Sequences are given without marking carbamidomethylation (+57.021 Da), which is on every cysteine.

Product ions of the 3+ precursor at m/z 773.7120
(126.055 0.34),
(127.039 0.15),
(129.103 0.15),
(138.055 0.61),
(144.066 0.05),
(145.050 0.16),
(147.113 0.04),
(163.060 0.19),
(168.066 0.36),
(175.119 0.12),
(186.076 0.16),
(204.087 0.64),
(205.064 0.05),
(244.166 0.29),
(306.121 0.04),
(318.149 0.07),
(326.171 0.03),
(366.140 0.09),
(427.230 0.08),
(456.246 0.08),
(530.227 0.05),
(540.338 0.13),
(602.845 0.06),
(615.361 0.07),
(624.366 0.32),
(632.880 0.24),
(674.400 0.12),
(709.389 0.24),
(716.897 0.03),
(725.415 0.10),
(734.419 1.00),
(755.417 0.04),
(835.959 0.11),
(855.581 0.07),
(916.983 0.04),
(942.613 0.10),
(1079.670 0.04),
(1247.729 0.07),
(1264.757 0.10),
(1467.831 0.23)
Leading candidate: AN[+1054.3700]HSGAVVLLKR
Match confidence: 90%
Mods: an N-glycan of composition HexNAc2Hex4 on N2
Chemical formula: C95H163N21O45
Error: +1.3 ppm
From protein: Integrin alpha-6 (ITGA6, P23229)
Protein's organism: Homo sapiens
Precursor neutral mass: 2318.114 Da
Order taken from the database: A1-N2, G5-K11
Ions assigned: Y1^2 = 734.419, HexNAc = 204.087, HexNAc fragment = 138.055, HexNAc-2H2O = 168.066, Y0^2 = 632.880, Y1 = 1467.831, HexNAc-H2O = 186.076, y10^2 = 540.338, y1 = 175.119, Y2^2 = 835.959, y9 = 942.613, Y0 = 1264.757, HexHexNAc = 366.140, y8 = 855.581, HexNAc fragment = 144.066, Y3^2 = 916.983, y10 = 1079.670, b3-17 = 306.121

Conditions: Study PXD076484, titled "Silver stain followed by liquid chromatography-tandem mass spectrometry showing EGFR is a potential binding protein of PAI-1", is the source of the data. The sample comes from Homo sapiens. Experimental condition: strain: Panc-1; material: pancreatic ductal adenocarcinoma cells; treatment: pull-down with bait Flag-PAI-1; extract: anti-Flag immunoprecipitate. Digestion protease: trypsin. Run on Q Exactive Plus, fragmented with HCD.